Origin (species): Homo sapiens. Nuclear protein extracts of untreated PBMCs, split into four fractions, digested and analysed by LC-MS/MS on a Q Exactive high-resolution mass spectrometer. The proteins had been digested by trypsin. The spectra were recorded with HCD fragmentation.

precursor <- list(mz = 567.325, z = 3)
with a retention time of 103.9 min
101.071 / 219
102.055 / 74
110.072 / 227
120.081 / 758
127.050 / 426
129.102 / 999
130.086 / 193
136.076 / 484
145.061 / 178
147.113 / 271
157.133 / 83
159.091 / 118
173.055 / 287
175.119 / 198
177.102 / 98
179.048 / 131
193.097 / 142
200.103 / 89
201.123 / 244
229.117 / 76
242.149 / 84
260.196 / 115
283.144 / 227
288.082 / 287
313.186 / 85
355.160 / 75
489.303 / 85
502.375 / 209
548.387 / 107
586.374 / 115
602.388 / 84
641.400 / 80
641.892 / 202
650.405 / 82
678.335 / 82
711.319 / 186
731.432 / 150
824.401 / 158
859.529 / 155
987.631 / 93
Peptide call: GDDLQAIKKELTQIK
Posterior probability: 0.99
Protein match: Heterogeneous nuclear ribonucleoproteins C1/C2 (HNRNPC, P07910)
Protein's organism: Homo sapiens
Order taken from the database: G1-D2, A6-I7, T12-Q13
Annotated peaks: [(101.071, "Imm-Q"), (102.055, "Imm-E"), (129.102, "y1-H2O"), (130.086, "y1-NH3"), (145.061, "a2"), (147.113, "y1"), (173.055, "b2"), (260.196, "y2"), (288.082, "b3"), (313.186, "internal LQA"), (489.303, "y4"), (586.374, "y10^2+"), (602.388, "y5"), (641.400, "y11-H2O^2+"), (641.892, "y11-NH3^2+"), (650.405, "y11^2+"), (731.432, "y6"), (859.529, "y7"), (987.631, "y8")]